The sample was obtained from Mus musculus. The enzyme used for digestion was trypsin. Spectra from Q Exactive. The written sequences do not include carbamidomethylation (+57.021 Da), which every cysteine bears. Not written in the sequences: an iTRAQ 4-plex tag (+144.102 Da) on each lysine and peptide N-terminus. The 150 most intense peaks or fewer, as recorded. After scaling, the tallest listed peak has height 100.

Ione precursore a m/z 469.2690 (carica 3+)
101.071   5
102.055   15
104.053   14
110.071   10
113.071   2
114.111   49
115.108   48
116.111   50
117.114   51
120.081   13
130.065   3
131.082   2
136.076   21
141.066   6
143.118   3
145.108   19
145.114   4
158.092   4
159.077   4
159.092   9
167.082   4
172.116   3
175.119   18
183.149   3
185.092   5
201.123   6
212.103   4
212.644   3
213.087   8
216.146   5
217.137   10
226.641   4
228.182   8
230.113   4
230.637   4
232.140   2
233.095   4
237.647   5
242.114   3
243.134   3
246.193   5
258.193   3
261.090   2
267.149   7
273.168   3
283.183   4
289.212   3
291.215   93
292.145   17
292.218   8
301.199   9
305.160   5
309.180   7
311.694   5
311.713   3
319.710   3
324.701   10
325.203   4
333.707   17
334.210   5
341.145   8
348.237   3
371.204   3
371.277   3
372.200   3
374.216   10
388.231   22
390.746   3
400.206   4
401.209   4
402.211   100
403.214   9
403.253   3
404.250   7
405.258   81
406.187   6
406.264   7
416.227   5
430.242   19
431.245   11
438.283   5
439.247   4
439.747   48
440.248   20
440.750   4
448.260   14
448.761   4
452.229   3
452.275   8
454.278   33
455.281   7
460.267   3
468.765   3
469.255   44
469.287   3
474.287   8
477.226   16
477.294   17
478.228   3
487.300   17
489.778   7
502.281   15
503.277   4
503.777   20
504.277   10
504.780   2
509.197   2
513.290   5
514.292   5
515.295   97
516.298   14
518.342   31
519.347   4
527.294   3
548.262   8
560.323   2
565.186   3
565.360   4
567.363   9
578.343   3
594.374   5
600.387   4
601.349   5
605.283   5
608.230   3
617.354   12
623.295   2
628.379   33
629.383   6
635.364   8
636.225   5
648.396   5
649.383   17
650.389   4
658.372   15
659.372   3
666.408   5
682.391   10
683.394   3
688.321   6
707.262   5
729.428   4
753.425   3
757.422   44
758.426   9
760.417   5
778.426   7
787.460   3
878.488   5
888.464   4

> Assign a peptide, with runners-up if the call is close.
AGEIIEMINK
Probability: 99%
Close rivals: -

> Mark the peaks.
Imm-E = 102.055; Imm-M = 104.053; tag reporter = 114.111; tag reporter = 115.108; tag reporter = 116.111; tag reporter = 117.114; intact tag = 145.108; b1 = 216.146; internal EM-CO = 233.095; internal EI = 243.134; internal EM = 261.090; b2 = 273.168; y1 = 291.215; y1 M+1 = 292.218; a3 = 374.216; y2-NH3 = 388.231; b3 = 402.211; b3 M+1 = 403.214; y2 = 405.258; y2 M+1 = 406.264; a4 = 487.300; b4 = 515.295; b4 M+1 = 516.298; y3 = 518.342; y3 M+1 = 519.347; a5 = 600.387; b5 = 628.379; b5 M+1 = 629.383; y4 = 649.383; y4 M+1 = 650.389; a6 = 729.428; b6 = 757.422; b6 M+1 = 758.426; y5-H2O = 760.417; y5 = 778.426; b7 = 888.464

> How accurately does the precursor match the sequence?
We calculate m/z 469.2703, so the error is -2.7 ppm.

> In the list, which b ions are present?
b1, b2, b3, b4, b5, b6 and b7.

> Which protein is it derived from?
Nucleoside diphosphate kinase homolog 7 (Nme7, Q9QXL8), residues 125 to 134.